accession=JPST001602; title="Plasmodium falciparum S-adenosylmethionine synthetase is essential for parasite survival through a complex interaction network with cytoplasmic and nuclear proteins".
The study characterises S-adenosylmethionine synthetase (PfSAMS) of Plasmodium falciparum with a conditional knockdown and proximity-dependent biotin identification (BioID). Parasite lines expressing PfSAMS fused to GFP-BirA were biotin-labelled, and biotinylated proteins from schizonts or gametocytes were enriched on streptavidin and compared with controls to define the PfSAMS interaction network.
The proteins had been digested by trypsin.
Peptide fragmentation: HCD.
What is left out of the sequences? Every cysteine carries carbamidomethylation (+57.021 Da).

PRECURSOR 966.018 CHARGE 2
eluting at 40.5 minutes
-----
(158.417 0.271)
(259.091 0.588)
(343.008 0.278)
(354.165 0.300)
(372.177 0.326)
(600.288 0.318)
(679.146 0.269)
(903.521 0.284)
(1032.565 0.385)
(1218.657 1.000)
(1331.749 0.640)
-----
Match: ELEEVISVEDITNISLK
Conf.: probable
Modified residues: none; Backbone bonds with an ion: 5 of 16; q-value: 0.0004
Marked peaks:
- y11, 1218.657
- y12, 1331.749
- int(EE), 259.091
- y9, 1032.565
- b3, 372.177
- b5, 600.288
- b3-H2O, 354.165
- y8, 903.521